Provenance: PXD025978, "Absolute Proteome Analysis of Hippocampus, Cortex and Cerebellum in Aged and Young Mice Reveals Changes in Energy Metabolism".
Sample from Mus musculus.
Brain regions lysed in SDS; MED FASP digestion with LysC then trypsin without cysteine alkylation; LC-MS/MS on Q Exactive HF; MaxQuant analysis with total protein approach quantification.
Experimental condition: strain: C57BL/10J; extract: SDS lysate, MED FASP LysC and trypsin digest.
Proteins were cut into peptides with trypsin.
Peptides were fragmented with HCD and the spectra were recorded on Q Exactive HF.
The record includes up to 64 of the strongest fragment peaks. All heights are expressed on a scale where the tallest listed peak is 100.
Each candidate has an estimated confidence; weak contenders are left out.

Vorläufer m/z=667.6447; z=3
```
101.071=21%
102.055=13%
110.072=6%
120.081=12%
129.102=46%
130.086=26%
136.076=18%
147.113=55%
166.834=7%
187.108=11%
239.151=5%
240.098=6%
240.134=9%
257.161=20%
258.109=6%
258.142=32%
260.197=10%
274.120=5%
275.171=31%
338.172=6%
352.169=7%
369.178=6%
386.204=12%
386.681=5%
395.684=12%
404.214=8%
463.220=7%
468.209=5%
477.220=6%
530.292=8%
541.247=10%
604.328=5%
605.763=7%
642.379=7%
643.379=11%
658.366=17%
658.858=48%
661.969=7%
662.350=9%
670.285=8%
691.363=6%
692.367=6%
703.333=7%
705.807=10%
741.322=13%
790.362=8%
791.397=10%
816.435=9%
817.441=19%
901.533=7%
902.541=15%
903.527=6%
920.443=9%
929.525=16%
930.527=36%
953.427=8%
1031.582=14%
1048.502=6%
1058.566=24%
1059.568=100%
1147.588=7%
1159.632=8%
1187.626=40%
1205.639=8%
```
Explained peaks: 147.113 is y1, 260.197 is y2, 662.350 is y6, 791.397 is y7, 920.443 is y8, 1048.502 is y9, 703.333 is b5, 352.169 is b5(2+), 790.362 is b6, 395.684 is b6(2+), 953.427 is b7, 477.220 is b7(2+), 541.247 is b8(2+), 605.763 is b9(2+), 670.285 is b10(2+), 705.807 is b11(2+), 741.322 is b12(2+), 129.102 is y1-H2O, 130.086 is y1-NH3, 386.681 is b6-H2O(2+), 468.209 is b7-H2O(2+), 661.969 is prec-NH3(3+), 274.120 is internal AAM, 101.071 is Q immonium, 102.055 is E immonium, 110.072 is H immonium, 120.081 is F immonium, 136.076 is Y immonium
Best match: FFRDHSYQEEAAMELK
Confidence in the match: 0.99
Modified residues: none
Molecular formula: C89H129N23O28S
Mass error: +1.2 ppm
Intensity explained: 38%
Cleavages seen: 10 of 15
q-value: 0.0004
Protein: Myelin-oligodendrocyte glycoprotein (Mog, Q61885)
Specificity: one end was not made by the enzyme
Stretches of unproven order: F1-H5, M13-E14